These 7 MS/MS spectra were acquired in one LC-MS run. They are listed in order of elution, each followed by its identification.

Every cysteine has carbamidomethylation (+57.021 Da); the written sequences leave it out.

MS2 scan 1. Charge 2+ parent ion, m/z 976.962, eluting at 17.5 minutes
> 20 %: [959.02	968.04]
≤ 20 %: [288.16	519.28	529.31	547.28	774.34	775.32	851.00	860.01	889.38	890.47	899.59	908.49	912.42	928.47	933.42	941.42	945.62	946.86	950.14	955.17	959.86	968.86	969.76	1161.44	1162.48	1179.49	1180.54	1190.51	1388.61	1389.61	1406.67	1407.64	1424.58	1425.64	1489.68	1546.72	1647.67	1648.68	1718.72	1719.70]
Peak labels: 529.31 y4 | 774.34 y7 | 889.38 y8 | 1388.61 y13 | 1647.67 y16 | 1718.72 y17 | 908.49 y18^2+ | 1179.49 b12 | 899.59 y18-H2O^2+ | 288.16 b3-H2O | 547.28 b6-H2O | 1161.44 b12-H2O | 1406.67 b15-H2O | 968.04 precursor-H2O^2+ | 775.32 y7 13C | 890.47 y8 13C | 1180.54 b12 13C | 1389.61 y13 13C | 1648.68 y16 13C | 1719.70 y17 13C
What it could be:
1. HPATGTPTTTVDSSAPPCR [confident, 99%]

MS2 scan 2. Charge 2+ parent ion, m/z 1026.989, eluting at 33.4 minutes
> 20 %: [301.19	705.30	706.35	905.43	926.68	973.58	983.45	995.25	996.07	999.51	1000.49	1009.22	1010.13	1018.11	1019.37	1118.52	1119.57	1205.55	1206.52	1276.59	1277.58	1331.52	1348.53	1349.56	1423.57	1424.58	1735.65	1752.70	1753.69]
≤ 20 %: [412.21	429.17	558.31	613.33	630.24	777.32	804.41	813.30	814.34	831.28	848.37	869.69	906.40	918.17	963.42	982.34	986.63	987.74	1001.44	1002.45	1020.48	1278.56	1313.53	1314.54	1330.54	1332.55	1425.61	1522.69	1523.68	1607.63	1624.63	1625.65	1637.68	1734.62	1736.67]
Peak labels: 301.19 y3 | 429.17 y4 | 558.31 y5 | 705.30 y6 | 804.41 y7 | 905.43 y8 | 1019.37 y9 | 1118.52 y10 | 1205.55 y11 | 1276.59 y12 | 1423.57 y13 | 1522.69 y14 | 926.68 y17^2+ | 630.24 b6 | 777.32 b7 | 848.37 b8 | 1348.53 b13 | 1624.63 b15 | 1752.70 b16 | 412.21 y4-NH3 | 613.33 b6-NH3 | 831.28 b8-NH3 | 1330.54 b13-H2O | 1331.52 b13-NH3 | 1607.63 b15-NH3 | 1018.11 precursor-H2O^2+ | 706.35 y6 13C | 906.40 y8 13C | 1020.48 y9 13C | 1206.52 y11 13C | 1277.58 y12 13C | 1332.55 b13-NH3 13C | 1349.56 b13 13C | 1424.58 y13 13C | 1523.68 y14 13C | 1625.65 b15 13C | 1753.69 b16 13C
What it could be:
1. NSNTNVM[Oxidation]ASVNTVFEQPGK [confident, 99%]

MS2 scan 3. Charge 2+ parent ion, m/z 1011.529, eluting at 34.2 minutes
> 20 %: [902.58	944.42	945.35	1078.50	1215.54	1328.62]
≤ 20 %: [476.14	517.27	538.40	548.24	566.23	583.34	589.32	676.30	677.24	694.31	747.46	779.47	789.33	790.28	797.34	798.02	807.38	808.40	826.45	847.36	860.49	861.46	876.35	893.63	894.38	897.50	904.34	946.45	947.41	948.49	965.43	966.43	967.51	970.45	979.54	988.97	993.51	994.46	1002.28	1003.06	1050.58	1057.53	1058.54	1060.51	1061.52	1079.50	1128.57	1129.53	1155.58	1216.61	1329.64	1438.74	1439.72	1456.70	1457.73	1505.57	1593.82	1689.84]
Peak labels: 517.27 y5 | 847.36 y8 | 944.42 y9 | 1057.53 y10 | 1128.57 y11 | 1215.54 y12 | 1328.62 y13 | 1456.70 y14 | 1593.82 y15 | 797.34 y15^2+ | 902.58 y17^2+ | 566.23 b5 | 694.31 b6 | 807.38 b7 | 894.38 b8 | 965.43 b9 | 1078.50 b10 | 1505.57 b14 | 1438.74 y14-H2O | 1439.72 y14-NH3 | 548.24 b5-H2O | 676.30 b6-H2O | 789.33 b7-H2O | 876.35 b8-H2O | 947.41 b9-H2O | 1060.51 b10-H2O | 779.47 a7 | 1050.58 a10 | 808.40 b7 13C | 945.35 y9 13C | 966.43 b9 13C | 1058.54 y10 13C | 1079.50 b10 13C | 1129.53 y11 13C | 1216.61 y12 13C | 1329.64 y13 13C | 1457.73 y14 13C
What it could be:
1. SMPLHQISAIPSQDAISAR [confident, 99%]

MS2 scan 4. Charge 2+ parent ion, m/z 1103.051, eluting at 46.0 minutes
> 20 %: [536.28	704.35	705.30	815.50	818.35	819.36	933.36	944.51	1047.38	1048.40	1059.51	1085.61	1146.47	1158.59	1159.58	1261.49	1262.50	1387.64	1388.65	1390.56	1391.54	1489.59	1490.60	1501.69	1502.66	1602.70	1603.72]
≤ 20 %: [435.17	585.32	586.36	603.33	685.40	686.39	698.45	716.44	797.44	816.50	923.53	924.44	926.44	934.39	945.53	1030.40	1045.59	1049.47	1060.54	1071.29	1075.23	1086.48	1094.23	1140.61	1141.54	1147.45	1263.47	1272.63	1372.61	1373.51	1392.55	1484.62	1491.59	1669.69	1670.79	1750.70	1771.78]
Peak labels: 435.17 y3 | 536.28 y4 | 704.35 y6 | 818.35 y7 | 933.36 y8 | 1047.38 y9 | 1146.47 y10 | 1261.49 y11 | 1390.56 y12 | 1489.59 y13 | 1602.70 y14 | 603.33 b5 | 716.44 b6 | 815.50 b7 | 944.51 b8 | 1059.51 b9 | 1158.59 b10 | 1272.63 b11 | 1387.64 b12 | 1501.69 b13 | 1669.69 b15 | 1030.40 y9-NH3 | 1372.61 y12-H2O | 585.32 b5-H2O | 586.36 b5-NH3 | 698.45 b6-H2O | 797.44 b7-H2O | 1140.61 b10-H2O | 1484.62 b13-NH3 | 1094.23 precursor-H2O^2+ | 705.30 y6 13C | 816.50 b7 13C | 819.36 y7 13C | 934.39 y8 13C | 945.53 b8 13C | 1048.40 y9 13C | 1060.54 b9 13C | 1147.45 y10 13C | 1159.58 b10 13C | 1262.50 y11 13C | 1388.65 b12 13C | 1391.54 y12 13C | 1490.60 y13 13C | 1502.66 b13 13C | 1603.72 y14 13C | 1670.79 b15 13C
What it could be:
1. IQITFIVEDVNDNPATCQK [confident, 99%]

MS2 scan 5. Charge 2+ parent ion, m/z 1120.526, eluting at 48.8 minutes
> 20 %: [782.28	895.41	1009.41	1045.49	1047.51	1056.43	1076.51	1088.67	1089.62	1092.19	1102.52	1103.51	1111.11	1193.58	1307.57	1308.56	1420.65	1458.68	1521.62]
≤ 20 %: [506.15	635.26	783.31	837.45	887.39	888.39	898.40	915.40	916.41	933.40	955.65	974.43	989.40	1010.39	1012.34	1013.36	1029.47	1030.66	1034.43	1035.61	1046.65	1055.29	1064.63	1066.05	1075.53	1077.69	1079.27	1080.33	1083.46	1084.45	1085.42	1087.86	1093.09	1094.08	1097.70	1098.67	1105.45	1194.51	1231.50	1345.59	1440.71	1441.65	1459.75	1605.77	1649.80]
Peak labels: 506.15 y4 | 635.26 y5 | 782.28 y6 | 895.41 y7 | 1009.41 y8 | 1193.58 y10 | 1307.57 y11 | 1420.65 y12 | 1521.62 y13 | 1649.80 y14 | 933.40 b8 | 1047.51 b9 | 1231.50 b11 | 1345.59 b12 | 1458.68 b13 | 1605.77 b14 | 1105.45 y9-NH3 | 915.40 b8-H2O | 1029.47 b9-H2O | 1440.71 b13-H2O | 1441.65 b13-NH3 | 783.31 y6 13C | 1010.39 y8 13C | 1194.51 y10 13C | 1308.56 y11 13C | 1459.75 b13 13C
What it could be:
1. ITDTCQTLNALNIFEEDSR [confident, 99%]

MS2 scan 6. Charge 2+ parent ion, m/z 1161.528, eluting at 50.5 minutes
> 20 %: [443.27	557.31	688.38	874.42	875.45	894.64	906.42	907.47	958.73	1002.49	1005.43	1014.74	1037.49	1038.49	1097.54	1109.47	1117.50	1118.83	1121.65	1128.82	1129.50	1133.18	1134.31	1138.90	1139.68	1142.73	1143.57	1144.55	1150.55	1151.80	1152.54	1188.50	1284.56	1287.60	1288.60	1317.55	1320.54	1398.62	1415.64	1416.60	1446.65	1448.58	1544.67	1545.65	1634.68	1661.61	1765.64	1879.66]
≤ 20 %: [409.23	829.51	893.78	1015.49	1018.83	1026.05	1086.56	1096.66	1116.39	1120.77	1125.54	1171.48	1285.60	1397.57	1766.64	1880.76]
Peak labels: 443.27 y4 | 557.31 y5 | 688.38 y6 | 874.42 y7 | 1002.49 y8 | 1188.50 y9 | 1317.55 y10 | 1446.65 y11 | 1661.61 y13 | 1018.83 y16^2+ | 1005.43 b9 | 1134.31 b10 | 1320.54 b11 | 1448.58 b12 | 1634.68 b13 | 1765.64 b14 | 1879.66 b15 | 1171.48 y9-NH3 | 1116.39 b10-H2O | 1117.50 b10-NH3 | 1152.54 precursor-H2O^2+ | 875.45 y7 13C | 1766.64 b14 13C | 1880.76 b15 13C
What it could be:
1. DVAIDFSQEEWQWMNPAQK [confident, 99%]

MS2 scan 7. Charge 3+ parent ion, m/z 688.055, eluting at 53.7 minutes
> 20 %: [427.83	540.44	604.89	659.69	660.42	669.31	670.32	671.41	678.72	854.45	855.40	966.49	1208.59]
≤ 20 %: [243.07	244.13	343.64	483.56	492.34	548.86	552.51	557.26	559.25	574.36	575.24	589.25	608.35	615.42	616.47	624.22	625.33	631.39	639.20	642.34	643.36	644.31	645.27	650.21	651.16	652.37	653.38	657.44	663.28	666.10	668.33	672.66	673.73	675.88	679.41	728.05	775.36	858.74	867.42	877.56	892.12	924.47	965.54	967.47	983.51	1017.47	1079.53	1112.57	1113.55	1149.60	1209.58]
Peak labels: 343.64 y6^2+ | 854.45 y8 | 427.83 y8^2+ | 983.51 y9 | 492.34 y9^2+ | 548.86 y10^2+ | 639.20 b6 | 867.42 b8 | 966.49 b9 | 1079.53 b10 | 540.44 b10^2+ | 1208.59 b11 | 604.89 b11^2+ | 653.38 b12^2+ | 668.33 y6-H2O | 669.31 y6-NH3 | 965.54 y9-H2O | 924.47 y17-H2O^2+ | 855.40 y8 13C | 967.47 b9 13C | 1209.58 b11 13C
What it could be:
1. VPLDDVDLVLEPAPTSILR [probable, 90%]

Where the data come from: Experimental condition: run type: standard; material: synthetic tryptic peptide pool. Fragmentation: CID; instrument: Orbitrap Fusion ETD. Fragment m/z values are accurate only to about 0.5. The peptides are synthetic standards.